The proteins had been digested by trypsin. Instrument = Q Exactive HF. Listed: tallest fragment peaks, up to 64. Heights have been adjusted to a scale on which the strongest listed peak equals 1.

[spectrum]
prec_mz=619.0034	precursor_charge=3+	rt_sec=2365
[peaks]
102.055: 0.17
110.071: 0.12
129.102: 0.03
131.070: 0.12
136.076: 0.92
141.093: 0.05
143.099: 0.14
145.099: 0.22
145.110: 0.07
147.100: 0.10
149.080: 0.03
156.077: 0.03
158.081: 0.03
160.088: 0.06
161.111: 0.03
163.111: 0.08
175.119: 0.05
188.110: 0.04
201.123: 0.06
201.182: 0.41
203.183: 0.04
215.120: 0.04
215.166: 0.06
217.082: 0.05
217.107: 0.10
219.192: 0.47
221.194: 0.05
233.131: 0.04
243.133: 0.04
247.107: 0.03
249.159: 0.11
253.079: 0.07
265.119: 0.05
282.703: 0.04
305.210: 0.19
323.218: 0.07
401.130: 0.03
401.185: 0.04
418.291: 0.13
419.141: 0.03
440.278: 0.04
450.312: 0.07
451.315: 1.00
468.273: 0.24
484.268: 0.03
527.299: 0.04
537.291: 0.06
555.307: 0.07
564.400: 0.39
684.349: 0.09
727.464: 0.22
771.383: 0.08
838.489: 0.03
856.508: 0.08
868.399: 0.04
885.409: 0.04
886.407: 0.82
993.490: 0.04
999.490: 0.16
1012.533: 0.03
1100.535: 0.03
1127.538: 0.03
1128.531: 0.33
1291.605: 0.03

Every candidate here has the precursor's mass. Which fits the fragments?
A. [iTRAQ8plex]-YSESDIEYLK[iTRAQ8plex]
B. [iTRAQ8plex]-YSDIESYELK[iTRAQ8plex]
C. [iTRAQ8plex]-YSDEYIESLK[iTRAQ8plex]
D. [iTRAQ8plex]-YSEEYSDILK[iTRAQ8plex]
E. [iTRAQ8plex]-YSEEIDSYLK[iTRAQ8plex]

The answer is A, [iTRAQ8plex]-YSESDIEYLK[iTRAQ8plex]. b and y ions matched to peaks: 13 for A, 8 for B, 6 for C, 8 for D and 9 for E.

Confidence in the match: 99%
Fragment matches:
ion	m/z
immonium E	102.055
immonium Y	136.076
SE internal	217.082
IE internal	243.133
y2(2+)	282.703
cleaved tag	305.210
SESD internal	419.141
a1	440.278
y1	451.315
b1	468.273
b2-18	537.291
b2	555.307
y2	564.400
b3	684.349
y3	727.464
b4	771.383
y4-18	838.489
y4	856.508
b5-18	868.399
b5	886.407
b6	999.490
a7	1100.535
b7	1128.531
b8	1291.605